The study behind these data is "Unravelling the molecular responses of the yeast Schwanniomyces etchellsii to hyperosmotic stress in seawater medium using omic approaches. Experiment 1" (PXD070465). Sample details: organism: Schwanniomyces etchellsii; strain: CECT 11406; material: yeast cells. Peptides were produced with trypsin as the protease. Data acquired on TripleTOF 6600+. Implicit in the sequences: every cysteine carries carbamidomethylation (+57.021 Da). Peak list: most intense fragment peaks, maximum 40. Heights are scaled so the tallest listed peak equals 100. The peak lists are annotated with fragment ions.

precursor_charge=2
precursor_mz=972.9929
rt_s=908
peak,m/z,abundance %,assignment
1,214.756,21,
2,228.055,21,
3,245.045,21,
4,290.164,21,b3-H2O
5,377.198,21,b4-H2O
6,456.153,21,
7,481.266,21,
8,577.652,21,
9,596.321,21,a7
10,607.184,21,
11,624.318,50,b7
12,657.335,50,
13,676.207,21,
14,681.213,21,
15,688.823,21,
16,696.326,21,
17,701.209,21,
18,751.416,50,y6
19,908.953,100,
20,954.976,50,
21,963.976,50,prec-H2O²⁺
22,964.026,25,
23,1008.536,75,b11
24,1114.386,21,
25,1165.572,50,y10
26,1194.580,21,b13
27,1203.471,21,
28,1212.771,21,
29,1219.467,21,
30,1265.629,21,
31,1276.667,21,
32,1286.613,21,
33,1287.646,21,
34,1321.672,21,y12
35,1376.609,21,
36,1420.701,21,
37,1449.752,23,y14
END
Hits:
- HGISTGAGVIDADYRGEVK - 60%
- something else - 40%